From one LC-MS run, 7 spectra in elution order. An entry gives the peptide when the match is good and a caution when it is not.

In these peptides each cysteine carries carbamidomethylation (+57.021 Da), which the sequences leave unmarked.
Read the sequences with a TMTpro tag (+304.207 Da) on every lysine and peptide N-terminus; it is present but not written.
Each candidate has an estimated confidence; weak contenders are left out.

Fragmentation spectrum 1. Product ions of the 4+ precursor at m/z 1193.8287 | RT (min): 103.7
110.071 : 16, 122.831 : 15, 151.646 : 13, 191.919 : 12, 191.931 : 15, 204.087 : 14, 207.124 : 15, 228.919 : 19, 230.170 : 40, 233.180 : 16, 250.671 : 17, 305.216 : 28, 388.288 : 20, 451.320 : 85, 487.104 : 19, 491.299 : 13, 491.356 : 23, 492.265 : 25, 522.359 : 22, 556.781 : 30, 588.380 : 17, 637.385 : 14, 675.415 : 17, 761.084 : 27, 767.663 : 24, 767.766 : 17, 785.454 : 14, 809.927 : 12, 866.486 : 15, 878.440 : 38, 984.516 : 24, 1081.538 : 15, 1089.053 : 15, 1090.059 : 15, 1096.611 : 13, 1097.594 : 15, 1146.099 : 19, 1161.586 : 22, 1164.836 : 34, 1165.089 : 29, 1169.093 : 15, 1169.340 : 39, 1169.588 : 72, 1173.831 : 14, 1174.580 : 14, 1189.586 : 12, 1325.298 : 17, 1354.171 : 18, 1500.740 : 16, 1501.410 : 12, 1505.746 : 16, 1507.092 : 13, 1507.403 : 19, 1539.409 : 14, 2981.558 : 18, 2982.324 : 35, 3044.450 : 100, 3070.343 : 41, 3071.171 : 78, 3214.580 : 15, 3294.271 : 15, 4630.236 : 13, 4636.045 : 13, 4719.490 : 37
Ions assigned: 305.216: whole tag; 451.320: y1; 522.359: y2; 809.927: y13-H2O^2+; 878.440: b5; 1081.538: b13^2+; 1090.059: b14-H3PO4^2+
Assignment: SELEDEKEEISS[Phospho]PDMCPRPESPVFGASGQEELAK selected as M+2
Reliability: very weak, 35%
Lower-ranked matches: SELEDEKEEIS[Phospho]SPDMCPRPESPVFGASGQEELAK selected as M+2 - very weak, 10%; SELEDEKEEISSPDMCPRPES[Phospho]PVFGASGQEELAK selected as M+2 - very weak, 10%
Too few site-determining ions to place the modification firmly.

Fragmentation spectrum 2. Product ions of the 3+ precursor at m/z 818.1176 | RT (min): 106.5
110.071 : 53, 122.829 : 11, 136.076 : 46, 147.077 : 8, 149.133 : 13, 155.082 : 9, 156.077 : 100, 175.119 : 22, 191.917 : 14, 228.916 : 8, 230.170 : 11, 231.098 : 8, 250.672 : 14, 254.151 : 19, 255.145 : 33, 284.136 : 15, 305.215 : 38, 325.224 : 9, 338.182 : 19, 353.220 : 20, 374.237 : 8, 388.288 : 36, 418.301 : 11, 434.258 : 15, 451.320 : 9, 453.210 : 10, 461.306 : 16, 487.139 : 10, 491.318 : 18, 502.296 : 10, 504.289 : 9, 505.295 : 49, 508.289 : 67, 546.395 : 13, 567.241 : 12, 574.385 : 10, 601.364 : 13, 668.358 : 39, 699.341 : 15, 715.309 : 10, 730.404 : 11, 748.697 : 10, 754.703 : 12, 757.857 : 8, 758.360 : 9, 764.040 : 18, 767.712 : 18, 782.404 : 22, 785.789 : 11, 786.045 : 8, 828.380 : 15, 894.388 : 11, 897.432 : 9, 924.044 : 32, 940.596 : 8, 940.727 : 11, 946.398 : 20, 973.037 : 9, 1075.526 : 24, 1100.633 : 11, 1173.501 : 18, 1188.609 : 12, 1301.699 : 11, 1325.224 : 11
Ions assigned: 110.071: H immonium; 156.077: y1; 254.151: int(PGV); 255.145: y2; 305.215: whole tag; 353.220: int(PGVV); 502.296: b2-H3PO4; 508.289: y5; 601.364: b3-H3PO4; 699.341: b3; 730.404: b4-H3PO4; 828.380: b4; 924.044: b11-H3PO4^2+; 940.596: y6; 973.037: b11^2+; 1075.526: b7-H3PO4; 1173.501: b7; 1188.609: b8-H3PO4; 1301.699: b9-H3PO4
Assignment: S[Phospho]QVETEDLILKPGVVH
Reliability: very strong, 99%
Lower-ranked matches: none close
Chemical formula: C94[13C]14H181N22[15N]4O35P
Precursor error: +1.6 ppm
Protein's organism: Mus musculus

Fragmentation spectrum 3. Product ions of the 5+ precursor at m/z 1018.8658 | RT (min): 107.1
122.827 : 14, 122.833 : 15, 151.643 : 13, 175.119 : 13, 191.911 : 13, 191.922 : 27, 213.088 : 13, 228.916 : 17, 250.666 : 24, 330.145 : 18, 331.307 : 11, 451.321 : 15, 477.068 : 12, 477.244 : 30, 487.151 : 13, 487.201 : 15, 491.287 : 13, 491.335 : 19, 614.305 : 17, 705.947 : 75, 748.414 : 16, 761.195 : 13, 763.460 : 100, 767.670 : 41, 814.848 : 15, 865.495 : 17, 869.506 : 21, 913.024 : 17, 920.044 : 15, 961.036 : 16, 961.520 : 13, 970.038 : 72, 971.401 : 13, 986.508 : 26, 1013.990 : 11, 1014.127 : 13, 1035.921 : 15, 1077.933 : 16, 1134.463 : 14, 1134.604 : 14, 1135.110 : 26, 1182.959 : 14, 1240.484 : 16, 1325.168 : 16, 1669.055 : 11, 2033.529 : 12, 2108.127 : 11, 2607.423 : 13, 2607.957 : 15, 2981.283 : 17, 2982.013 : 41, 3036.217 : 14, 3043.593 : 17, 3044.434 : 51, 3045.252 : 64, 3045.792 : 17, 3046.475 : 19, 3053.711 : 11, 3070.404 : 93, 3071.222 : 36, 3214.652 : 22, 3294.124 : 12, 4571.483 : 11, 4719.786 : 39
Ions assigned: 175.119: y1; 477.244: y4; 614.305: y5; 705.947: b8^2+; 748.414: b5-H2O; 763.460: b9^2+; 814.848: y15^2+; 865.495: b6; 869.506: b11^2+; 913.024: b12^2+; 961.036: b13-H2O^2+; 961.520: b13-NH3^2+; 970.038: b13^2+; 1134.604: b16-H2O^2+; 1135.110: b16-NH3^2+; 1182.959: y21-H3PO4^2+; 1240.484: y22-H3PO4^2+
Assignment: SSISSVLKDPDSNPYSLLDNT[Phospho]ES[Phospho]DQTADTDASESHHSTNR selected as M+1
Reliability: very weak, 15%
Lower-ranked matches: SSISSVLKDPDSNPYSLLDNTES[Phospho]DQTADTDASES[Phospho]HHSTNR selected as M+1 - very weak, 10%; SSISSVLKDPDSNPYSLLDNT[Phospho]ESDQTADTDASES[Phospho]HHSTNR selected as M+1 - very weak, 10%; SSISSVLKDPDSNPYSLLDNTESDQTADTDAS[Phospho]ES[Phospho]HHSTNR selected as M+1 - very weak, 5%
Too few site-determining ions to place the modification firmly.

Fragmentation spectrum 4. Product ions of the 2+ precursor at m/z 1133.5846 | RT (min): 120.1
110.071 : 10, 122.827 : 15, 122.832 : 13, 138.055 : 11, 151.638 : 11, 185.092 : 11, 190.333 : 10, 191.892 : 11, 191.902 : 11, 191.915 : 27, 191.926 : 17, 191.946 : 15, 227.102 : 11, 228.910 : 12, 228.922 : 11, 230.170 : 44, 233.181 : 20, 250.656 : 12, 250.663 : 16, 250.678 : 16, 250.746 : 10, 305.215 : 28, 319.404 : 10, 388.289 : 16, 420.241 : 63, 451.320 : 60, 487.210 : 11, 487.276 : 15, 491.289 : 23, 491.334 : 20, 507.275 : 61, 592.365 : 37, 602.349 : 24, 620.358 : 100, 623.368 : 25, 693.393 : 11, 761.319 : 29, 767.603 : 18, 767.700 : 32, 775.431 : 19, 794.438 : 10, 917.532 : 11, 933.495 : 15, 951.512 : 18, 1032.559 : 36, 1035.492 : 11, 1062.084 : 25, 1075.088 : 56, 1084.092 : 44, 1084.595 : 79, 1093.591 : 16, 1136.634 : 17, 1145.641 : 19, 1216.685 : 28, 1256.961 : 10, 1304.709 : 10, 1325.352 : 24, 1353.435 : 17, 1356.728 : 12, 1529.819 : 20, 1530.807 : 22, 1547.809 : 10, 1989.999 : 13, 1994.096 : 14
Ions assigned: 305.215: whole tag; 420.241: b1; 451.320: y1; 507.275: b2; 592.365: a3; 602.349: b3-H2O; 620.358: b3; 623.368: y3; 917.532: b6; 951.512: y7-H3PO4; 1032.559: b7; 1084.092: precursor-H3PO4^2+; 1084.595: precursor-H3PO4^2+ M+1; 1145.641: b8; 1216.685: b9; 1356.728: b11-H2O; 1547.809: y13-H3PO4
Assignment: DSLPSLDLASATS[Phospho]GDK selected as M+1
Reliability: moderate, 65%
Lower-ranked matches: DSLPSLDLAS[Phospho]ATSGDK selected as M+1 - very weak, 20%; DSLPSLDLASAT[Phospho]SGDK selected as M+1 - very weak, 10%
Too few site-determining ions to place the modification firmly.
Protein's organism: Mus musculus

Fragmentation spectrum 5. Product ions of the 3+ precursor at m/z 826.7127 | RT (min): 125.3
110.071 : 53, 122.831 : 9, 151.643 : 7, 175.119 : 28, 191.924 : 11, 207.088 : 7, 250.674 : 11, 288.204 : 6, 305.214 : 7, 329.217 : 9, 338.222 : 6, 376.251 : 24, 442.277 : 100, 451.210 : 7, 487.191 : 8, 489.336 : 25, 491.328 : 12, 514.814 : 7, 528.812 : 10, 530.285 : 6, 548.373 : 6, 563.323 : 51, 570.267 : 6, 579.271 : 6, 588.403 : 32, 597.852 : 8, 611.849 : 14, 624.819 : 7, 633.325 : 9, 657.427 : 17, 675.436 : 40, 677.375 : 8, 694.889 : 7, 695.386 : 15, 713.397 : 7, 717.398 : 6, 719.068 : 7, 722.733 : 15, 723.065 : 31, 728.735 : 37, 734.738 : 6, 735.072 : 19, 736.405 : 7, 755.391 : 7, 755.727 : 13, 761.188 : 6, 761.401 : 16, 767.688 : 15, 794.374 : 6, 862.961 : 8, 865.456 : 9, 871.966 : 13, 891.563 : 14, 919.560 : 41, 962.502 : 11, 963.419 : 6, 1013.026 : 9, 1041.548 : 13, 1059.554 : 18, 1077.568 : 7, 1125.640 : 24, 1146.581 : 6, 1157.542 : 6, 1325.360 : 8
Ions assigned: 110.071: H immonium; 175.119: y1; 288.204: y2; 305.214: whole tag; 376.251: b1; 442.277: y4; 489.336: b2; 528.812: b7^2+; 563.323: b8-H3PO4^2+; 579.271: y11-H3PO4^2+; 588.403: b3; 611.849: b9-H3PO4^2+; 657.427: b4-H2O; 675.436: b4; 695.386: y7-H3PO4; 891.563: a6; 919.560: b6; 1125.640: b8-H3PO4; 1157.542: y11-H3PO4
Assignment: AIVSPFHS[Phospho]PPST[Phospho]PSS[Phospho]PGIR
Reliability: weak, 50%
Lower-ranked matches: AIVSPFHS[Phospho]PPS[Phospho]T[Phospho]PSSPGIR - very weak, 20%; AIVSPFHS[Phospho]PPS[Phospho]TPSS[Phospho]PGIR - very weak, 10%; AIVSPFHS[Phospho]PPST[Phospho]PS[Phospho]SPGIR - very weak, 10%
Too few site-determining ions to place the modification firmly.
Protein's organism: Mus musculus

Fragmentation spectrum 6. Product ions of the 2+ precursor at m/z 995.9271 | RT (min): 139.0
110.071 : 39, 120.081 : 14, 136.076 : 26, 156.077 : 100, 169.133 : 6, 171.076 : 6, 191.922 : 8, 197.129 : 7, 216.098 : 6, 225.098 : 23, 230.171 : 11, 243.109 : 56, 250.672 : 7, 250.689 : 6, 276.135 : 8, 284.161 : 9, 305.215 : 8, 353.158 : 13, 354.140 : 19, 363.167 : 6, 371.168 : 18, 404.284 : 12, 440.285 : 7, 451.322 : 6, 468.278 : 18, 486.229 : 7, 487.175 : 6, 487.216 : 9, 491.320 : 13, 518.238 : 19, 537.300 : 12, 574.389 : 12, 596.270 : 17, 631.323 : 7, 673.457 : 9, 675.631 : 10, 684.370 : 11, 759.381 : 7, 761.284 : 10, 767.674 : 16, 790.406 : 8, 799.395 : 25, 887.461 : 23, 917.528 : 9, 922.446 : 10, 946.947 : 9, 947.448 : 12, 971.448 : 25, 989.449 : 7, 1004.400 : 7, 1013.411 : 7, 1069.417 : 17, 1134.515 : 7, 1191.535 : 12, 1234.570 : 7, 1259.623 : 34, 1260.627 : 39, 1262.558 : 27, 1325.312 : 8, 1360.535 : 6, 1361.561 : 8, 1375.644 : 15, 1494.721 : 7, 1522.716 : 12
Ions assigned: 110.071: H immonium; 120.081: F immonium; 136.076: Y immonium; 156.077: y1; 216.098: int(QS); 225.098: y2-H2O; 243.109: y2; 276.135: int(FQ); 305.215: whole tag; 353.158: y3-H2O; 354.140: y3-NH3; 363.167: int(FQS); 371.168: y3; 440.285: a1; 468.278: b1; 518.238: y4; 537.300: b2-H3PO4; 631.323: y5; 684.370: b3-H3PO4; 759.381: y7; 799.395: b4-H3PO4; 922.446: y8; 946.947: precursor-H3PO4^2+; 947.448: precursor-H3PO4^2+ M+1; 971.448: b6-H3PO4; 1069.417: b6; 1134.515: b7-H3PO4; 1191.535: b8-H3PO4; 1262.558: b9-H3PO4; 1360.535: b9; 1375.644: b10-H3PO4; 1522.716: b11-H3PO4
Assignment: YS[Phospho]FDGDYGALFQSH
Reliability: very strong, 99%
Lower-ranked matches: none close
Chemical formula: C82[13C]7H121N18[15N]2O30P
Precursor error: -3.7 ppm
Protein's organism: Mus musculus

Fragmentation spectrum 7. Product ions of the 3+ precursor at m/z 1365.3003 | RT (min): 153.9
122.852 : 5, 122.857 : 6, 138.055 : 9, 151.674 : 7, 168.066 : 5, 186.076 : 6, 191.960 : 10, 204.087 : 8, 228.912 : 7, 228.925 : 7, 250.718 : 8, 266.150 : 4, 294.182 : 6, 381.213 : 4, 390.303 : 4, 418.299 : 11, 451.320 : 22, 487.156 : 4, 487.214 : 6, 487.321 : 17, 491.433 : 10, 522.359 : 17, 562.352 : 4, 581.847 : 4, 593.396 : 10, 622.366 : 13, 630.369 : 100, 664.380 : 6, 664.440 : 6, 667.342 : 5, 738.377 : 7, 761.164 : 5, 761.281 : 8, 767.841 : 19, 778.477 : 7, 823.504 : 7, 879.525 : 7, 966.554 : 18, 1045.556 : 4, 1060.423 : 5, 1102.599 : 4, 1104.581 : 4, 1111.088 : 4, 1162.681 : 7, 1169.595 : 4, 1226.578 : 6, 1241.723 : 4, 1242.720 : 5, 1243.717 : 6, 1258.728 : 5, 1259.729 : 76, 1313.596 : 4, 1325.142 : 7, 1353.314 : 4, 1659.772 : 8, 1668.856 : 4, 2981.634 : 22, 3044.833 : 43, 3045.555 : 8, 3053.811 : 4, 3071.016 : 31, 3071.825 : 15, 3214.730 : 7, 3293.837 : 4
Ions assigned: 266.150: int(PPA); 294.182: int(PPV); 381.213: int(PPVS); 390.303: a1; 418.299: b1; 451.320: y1; 487.321: b2-H3PO4; 522.359: y2; 581.847: y9^2+; 593.396: y3; 630.369: y10^2+; 664.440: y4; 778.477: y5; 879.525: y6; 966.554: y7; 1162.681: y9; 1226.578: b8-H3PO4; 1241.723: y10-H2O; 1242.720: y10-H2O M+1; 1243.717: y10-H2O M+2; 1259.729: y10; 1659.772: b13-H3PO4
Assignment: IS[Phospho]PCS[Phospho]TLTSSTASPPASS[Phospho]PCSTLPPVSTNAAAK
Reliability: very weak, 30%
Lower-ranked matches: IS[Phospho]PCST[Phospho]LTSSTASPPASS[Phospho]PCSTLPPVSTNAAAK - very weak, 15%; IS[Phospho]PCS[Phospho]TLTSSTASPPASSPCS[Phospho]TLPPVSTNAAAK - very weak, 10%; IS[Phospho]PCS[Phospho]TLTSSTASPPAS[Phospho]SPCSTLPPVSTNAAAK - very weak, 10%
Too few site-determining ions to place the modification firmly.

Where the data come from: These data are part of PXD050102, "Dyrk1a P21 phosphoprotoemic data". Species: Mus musculus. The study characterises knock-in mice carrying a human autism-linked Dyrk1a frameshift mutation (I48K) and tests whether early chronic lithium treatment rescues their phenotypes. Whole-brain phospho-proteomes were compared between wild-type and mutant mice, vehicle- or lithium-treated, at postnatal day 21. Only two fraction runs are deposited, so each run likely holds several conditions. Sample conditions: material: whole brain; time: postnatal day 21; extract: phosphopeptide immunoaffinity enrichment. Digested with trypsin. The instrument in this experiment was Orbitrap Fusion; ions were fragmented by HCD.